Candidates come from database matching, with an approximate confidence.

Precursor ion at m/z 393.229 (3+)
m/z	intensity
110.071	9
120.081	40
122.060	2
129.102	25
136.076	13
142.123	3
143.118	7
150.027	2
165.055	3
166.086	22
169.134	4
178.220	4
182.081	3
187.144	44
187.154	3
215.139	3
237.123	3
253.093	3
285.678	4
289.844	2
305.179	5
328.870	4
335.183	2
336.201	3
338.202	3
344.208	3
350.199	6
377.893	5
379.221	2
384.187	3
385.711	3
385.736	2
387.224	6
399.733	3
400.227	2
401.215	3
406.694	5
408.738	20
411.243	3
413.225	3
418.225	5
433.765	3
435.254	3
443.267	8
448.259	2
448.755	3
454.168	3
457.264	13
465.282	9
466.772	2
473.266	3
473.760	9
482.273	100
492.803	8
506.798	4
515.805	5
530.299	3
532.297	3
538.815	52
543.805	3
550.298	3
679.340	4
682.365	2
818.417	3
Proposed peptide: TIKREREVF [0.99]
Molecular formula: C52H88N16O15; Theoretical neutral mass: 1176.6615 Da; Explained intensity: 59%; Bonds covered: 7 of 8; Protein: CCR4-NOT transcription complex subunit 1 (CNOT1, A5YKK6); Position in protein: 880-888; Neutral mass: 1176.665 Da; Residues the ladder does not order: R6-E7
Assigned peaks:
| m/z | ion |
|---|---|
| 120.081 | immonium F |
| 166.086 | y1 |
| 187.144 | a2 |
| 215.139 | b2 |
| 387.224 | precursor-H2O+++ |
| 418.225 | y6++ |
| 448.259 | b7-H2O++ |
| 448.755 | b7-NH3++ |
| 457.264 | b7++ |
| 473.266 | y7-H2O++ |
| 473.760 | y7-NH3++ |
| 482.273 | y7++ |
| 506.798 | b8++ |
| 530.299 | y8-NH3++ |
| 538.815 | y8++ |
| 550.298 | y4 |
| 679.340 | y5 |
| 818.417 | y6-NH3 |

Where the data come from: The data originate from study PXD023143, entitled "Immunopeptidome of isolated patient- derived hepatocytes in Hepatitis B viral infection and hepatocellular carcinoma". The sample under study is from Homo sapiens. Conditions of this sample: extract: HLA-I bound peptides (immunoprecipitation). Peptides analyzed as is, no protease digest. Peptides were fragmented with HCD and the spectra were recorded on Orbitrap Fusion Lumos.